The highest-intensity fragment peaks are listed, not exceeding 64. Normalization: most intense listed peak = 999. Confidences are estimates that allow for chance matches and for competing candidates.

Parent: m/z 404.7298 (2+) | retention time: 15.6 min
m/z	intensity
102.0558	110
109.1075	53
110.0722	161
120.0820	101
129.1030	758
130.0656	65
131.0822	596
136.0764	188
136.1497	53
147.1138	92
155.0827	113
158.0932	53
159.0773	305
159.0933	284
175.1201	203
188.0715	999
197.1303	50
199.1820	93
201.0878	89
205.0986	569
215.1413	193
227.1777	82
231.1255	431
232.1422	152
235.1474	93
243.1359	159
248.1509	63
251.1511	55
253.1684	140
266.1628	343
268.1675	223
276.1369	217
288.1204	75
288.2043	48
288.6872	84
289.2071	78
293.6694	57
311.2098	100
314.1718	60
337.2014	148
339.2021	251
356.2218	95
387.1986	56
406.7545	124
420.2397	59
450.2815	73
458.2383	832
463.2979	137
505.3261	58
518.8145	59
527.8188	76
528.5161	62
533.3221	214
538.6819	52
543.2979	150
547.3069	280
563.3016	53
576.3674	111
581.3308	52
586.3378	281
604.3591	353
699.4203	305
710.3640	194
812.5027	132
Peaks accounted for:
y1 +W: 205.0986
y2 +A: 276.1369
y5 +PGI: 543.2979
b2 +KH: 266.1628
b4 +PG: 420.2397
b5 +I: 533.3221
b6 +A: 604.3591
b2-H2O: 248.1509
a5: 505.3261
a6: 576.3674
PGI internal: 268.1675
PGIA internal: 339.2021
immonium H: 110.0722
immonium W: 159.0933
Putative peptide: KHPGIAW (fairly confident)
PTMs: none; Elemental formula: C39H57N11O8; Monoisotopic mass: 807.4392 Da; Precursor error: +7.3 ppm; Explained intensity: 26%; Backbone bonds with an ion: 4 of 6; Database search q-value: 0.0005; Protein: Cytochrome-c oxidase (DEACI_0711, A0A8S0WEF1); Precursor neutral mass: 807.445 Da; Residues whose order the peaks leave open: K1-H2, P3-G4

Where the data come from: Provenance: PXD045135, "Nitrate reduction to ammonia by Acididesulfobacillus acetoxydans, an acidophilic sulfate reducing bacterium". The sample was sourced from Acididesulfobacillus acetoxydans. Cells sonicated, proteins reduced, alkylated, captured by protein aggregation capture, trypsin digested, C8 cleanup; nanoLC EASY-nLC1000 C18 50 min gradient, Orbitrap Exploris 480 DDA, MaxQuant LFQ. Sample conditions: strain: DSM 29876; material: cells; medium: anoxic basal medium with glycerol and yeast extract; time: mid-exponential phase; treatment: nitrate as electron acceptor (20 mM nitrate). Protein digestion was performed with trypsin. Instrument: Orbitrap Exploris 480, HCD.